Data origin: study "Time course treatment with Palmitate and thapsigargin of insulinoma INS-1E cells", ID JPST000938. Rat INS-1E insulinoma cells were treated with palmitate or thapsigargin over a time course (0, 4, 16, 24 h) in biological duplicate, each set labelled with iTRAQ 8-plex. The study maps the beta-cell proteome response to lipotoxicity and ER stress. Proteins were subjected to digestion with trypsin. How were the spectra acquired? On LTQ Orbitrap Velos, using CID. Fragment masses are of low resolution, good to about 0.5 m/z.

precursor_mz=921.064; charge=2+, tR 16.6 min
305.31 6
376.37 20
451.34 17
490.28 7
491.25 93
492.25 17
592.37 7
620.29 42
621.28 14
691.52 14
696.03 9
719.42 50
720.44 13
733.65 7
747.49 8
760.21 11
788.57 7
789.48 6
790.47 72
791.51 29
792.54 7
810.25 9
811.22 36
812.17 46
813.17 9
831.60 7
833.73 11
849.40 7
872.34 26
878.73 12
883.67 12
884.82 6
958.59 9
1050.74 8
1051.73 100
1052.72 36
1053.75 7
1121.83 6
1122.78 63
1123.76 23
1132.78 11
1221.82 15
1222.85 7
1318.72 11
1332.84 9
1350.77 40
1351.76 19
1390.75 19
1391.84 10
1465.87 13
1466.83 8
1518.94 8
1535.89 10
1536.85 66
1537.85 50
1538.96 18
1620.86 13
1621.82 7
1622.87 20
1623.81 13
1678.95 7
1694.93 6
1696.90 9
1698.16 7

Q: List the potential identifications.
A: (+304.21)-ADEVAPAK(+304.21)K(+304.21) (confident, 99%)

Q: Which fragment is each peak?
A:
- 376.37: b1
- 451.34: y1
- 491.25: b2
- 492.25: b2 isotope
- 592.37: a3
- 620.29: b3
- 621.28: b3 isotope
- 696.03: b8++
- 719.42: b4
- 720.44: b4 isotope
- 733.65: y8++
- 790.47: b5
- 791.51: b5 isotope
- 883.67: y2
- 884.82: y2 isotope
- 958.59: b7
- 1051.73: y4
- 1052.72: y4 isotope
- 1122.78: y5
- 1123.76: y5 isotope
- 1221.82: y6
- 1222.85: y6 isotope
- 1332.84: y7-H2O
- 1350.77: y7
- 1351.76: y7 isotope
- 1390.75: b8
- 1391.84: b8 isotope
- 1465.87: y8
- 1466.83: y8 isotope

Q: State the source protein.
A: ATP-citrate synthase (Acly, P16638, Rattus norvegicus), residues 460 to 468.